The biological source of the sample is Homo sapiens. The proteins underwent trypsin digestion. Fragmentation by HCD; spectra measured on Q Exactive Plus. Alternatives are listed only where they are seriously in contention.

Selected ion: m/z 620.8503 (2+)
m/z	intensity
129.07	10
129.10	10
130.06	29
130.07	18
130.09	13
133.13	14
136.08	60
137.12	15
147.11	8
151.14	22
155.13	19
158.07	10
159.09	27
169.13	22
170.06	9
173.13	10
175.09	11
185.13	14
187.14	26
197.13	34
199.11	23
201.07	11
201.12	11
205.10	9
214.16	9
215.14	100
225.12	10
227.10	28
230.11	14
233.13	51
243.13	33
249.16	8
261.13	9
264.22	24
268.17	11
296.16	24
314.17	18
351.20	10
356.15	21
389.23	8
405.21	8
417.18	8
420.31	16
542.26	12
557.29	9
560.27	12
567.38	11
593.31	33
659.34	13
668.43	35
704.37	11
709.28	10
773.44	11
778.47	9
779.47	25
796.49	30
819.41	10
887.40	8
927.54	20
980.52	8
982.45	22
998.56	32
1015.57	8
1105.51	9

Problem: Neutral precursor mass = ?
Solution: 1239.686 Da, where the mass equals 2 times (m/z − 1.00728).

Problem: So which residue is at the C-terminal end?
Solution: K, lysine.

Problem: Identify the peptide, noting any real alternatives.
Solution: {"ELAMQTFGVLK(+4)": "99%"}

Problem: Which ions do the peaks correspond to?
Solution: 151.14 y1; 264.22 y2; 420.31 y4; 567.38 y5; 668.43 y6; 796.49 y7; 927.54 y8; 998.56 y9; 243.13 b2; 314.17 b3; 133.13 y1-H2O; 778.47 y7-H2O; 779.47 y7-NH3; 225.12 b2-H2O; 296.16 b3-H2O; 215.14 a2; 405.21 int(TFGV)

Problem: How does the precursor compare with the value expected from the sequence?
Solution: The error is +2.0 ppm relative to the theoretical m/z of 620.8490.

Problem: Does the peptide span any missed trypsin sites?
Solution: No missed cleavages.

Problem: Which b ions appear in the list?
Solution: b2 and b3.

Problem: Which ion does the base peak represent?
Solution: That peak, m/z 215.14, is a2: the first 2 residues (EL), charge 1+, minus CO.